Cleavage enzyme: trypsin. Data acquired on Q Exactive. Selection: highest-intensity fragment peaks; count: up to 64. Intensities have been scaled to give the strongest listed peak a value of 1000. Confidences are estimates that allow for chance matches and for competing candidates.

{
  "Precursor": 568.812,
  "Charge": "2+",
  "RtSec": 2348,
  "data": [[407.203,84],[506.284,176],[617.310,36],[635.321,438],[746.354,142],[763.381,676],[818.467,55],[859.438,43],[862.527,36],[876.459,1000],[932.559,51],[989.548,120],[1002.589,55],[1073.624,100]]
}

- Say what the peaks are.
  y3 at 407.203; y4 at 506.284; y5-H2O at 617.310; y5 at 635.321; y6-NH3 at 746.354; y6 at 763.381; y7-NH3 at 859.438; y7 at 876.459; y8 at 989.548

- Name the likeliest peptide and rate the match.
  FLLQEVMTR (confident, 99%)

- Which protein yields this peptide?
  Photosynthetic NDH subunit of lumenal location 3, chloroplastic (PNSL3, Q9SGH4), residues 210 to 218 (other genes whose proteins hold it: 1).

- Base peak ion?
  m/z 876.459, ion y7, the last 7 residues (LQEVMTR), charge 1+.

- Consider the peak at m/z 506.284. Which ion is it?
  Peak at m/z 506.284, assigned y4: the last 4 residues (VMTR), charge 1+.